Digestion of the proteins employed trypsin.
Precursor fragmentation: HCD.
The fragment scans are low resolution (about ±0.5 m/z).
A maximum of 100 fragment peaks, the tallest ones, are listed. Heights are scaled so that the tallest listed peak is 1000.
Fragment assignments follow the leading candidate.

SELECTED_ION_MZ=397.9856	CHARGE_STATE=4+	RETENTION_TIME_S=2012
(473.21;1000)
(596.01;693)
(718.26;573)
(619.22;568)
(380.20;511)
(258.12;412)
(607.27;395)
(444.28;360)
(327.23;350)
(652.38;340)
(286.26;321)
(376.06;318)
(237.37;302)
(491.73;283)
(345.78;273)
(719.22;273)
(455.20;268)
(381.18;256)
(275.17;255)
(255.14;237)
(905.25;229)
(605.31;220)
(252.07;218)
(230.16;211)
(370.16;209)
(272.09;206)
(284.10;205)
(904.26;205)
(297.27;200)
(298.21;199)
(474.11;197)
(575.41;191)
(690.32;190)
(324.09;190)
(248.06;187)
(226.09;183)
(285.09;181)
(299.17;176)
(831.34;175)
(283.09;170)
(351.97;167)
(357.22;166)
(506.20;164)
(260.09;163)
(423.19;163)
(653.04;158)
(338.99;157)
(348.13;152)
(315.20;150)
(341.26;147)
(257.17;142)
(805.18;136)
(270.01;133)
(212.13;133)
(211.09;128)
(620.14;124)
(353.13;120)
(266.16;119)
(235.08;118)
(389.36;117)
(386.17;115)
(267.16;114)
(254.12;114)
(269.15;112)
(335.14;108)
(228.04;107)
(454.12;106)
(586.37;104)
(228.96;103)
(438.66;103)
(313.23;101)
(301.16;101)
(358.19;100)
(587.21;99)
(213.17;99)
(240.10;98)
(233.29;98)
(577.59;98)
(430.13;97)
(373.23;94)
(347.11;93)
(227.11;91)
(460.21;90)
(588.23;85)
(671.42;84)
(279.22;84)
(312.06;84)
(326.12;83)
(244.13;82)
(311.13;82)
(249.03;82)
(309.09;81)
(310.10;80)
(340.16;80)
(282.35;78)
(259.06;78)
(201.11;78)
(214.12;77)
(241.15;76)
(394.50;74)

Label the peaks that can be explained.
237.37 [y4++]; 258.12 [a2+]; 275.17 [y2+]; 286.26 [b2+]; 376.06 [y3+]; 473.21 [y4+]; 474.11 [y4+ M+1]; 586.37 [y5+]; 596.01 [y10++]; 607.27 [b10++]; 652.38 [y11++]; 718.26 [b5+]; 719.22 [b5+ M+1]; 904.26 [b7+]

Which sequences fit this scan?
VWIYRGEVLPTKK - high

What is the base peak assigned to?
m/z 473.21 is due to y4+, that is, the last 4 residues (PTKK), charge 1+.